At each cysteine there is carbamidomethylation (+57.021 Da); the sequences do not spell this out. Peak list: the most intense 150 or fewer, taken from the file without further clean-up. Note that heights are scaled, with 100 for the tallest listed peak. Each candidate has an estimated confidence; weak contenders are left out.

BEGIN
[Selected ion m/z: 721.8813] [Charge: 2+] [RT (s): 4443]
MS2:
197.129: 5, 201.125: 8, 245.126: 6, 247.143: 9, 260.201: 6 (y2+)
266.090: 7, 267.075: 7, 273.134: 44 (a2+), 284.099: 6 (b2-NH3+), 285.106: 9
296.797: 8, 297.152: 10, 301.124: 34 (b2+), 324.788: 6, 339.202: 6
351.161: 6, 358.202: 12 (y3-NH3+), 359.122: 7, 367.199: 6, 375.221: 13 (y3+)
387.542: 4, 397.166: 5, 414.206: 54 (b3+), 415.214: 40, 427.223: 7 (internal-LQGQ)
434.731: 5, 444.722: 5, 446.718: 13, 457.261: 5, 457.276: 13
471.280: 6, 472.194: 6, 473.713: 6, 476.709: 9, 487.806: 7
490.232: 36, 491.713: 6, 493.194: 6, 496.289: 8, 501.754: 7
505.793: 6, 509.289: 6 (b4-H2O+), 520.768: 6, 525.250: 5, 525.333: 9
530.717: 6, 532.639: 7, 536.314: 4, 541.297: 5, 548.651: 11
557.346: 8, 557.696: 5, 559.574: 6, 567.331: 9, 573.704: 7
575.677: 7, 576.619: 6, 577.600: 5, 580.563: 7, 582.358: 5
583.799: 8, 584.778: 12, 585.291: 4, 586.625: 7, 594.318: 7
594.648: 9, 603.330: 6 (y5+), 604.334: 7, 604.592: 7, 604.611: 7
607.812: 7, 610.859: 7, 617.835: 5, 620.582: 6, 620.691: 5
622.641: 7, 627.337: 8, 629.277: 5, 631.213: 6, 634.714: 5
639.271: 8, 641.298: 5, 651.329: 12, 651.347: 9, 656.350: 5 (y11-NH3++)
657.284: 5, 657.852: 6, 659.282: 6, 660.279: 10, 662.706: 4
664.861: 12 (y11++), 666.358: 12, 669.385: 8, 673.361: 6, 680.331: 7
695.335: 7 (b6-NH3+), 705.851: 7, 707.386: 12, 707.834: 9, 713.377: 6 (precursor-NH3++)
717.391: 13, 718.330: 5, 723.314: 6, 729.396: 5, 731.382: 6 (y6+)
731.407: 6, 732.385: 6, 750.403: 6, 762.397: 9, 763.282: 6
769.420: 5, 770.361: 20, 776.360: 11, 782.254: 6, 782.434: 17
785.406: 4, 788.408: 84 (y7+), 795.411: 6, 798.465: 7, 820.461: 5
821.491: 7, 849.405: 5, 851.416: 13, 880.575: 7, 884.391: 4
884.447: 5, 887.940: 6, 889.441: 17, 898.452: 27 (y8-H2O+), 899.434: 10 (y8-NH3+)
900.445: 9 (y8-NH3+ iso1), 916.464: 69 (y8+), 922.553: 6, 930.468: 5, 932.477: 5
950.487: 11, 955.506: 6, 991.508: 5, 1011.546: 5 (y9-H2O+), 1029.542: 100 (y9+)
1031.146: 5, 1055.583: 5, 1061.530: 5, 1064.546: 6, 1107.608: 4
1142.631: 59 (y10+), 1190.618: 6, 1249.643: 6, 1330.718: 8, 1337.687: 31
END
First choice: NWLLQGQLDDIK
Conf.: near certain, 99%
PTMs: none
Formula: C65H103N17O20
Calculated monoisotopic mass: 1441.7565 Da
Mass error: -5.9 ppm
Bonds covered: 9 of 11
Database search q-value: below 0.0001
Protein match: Kinesin-like protein KIF15 (KIF15, A0AAA9T2V7)
Organism: Bos taurus
Observed mass: 1441.748 Da

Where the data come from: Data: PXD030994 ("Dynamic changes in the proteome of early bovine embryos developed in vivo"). In terms of species, the sample is from Bos taurus. Conditions of this sample: strain: Holstein (donor dams); material: pooled embryos; setting: developed in vivo; time: blastocyst. Digestion was done with trypsin. The instrument was timsTOF Pro.